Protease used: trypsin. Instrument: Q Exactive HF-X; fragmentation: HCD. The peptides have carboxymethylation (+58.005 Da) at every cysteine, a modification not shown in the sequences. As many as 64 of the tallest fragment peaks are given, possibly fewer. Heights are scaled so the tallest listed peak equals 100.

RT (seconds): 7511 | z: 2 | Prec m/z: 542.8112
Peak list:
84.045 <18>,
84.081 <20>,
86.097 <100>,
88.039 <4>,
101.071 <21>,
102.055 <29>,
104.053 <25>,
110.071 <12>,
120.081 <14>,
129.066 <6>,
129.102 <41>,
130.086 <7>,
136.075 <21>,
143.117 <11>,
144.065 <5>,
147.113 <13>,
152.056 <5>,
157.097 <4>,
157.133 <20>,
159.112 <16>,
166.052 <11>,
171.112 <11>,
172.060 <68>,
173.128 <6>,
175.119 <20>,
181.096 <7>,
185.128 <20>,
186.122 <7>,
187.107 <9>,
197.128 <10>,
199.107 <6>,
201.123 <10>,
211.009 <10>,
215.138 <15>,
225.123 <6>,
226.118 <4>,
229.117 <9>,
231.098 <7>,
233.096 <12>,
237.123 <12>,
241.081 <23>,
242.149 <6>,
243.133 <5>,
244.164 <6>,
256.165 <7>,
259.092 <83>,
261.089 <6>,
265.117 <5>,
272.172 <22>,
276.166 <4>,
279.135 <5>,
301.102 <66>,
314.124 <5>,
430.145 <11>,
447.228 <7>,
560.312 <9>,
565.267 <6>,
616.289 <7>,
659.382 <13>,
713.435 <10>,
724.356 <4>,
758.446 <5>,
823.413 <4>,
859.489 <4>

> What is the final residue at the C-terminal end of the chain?
R = arginine.

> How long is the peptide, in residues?
It contains 11 residues.

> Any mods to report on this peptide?
No, nothing to report.

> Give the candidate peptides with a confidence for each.
1. GAPTVVLSQGR: 99%

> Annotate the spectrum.
m/z 84.045: immonium Q-NH3
m/z 86.097: immonium L/I
m/z 101.071: a2
m/z 129.066: b2
m/z 175.119: y1
m/z 226.118: b3
m/z 447.228: y4
m/z 560.312: y5
m/z 659.382: y6
m/z 758.446: y7
m/z 859.489: y8

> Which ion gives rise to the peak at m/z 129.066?
The signal at m/z 129.066 is annotated b2: the first 2 residues (GA), charge 1+.

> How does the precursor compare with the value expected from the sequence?
The theoretical value, m/z 542.8091, yields a relative error of +3.9 ppm.

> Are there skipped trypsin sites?
No, none.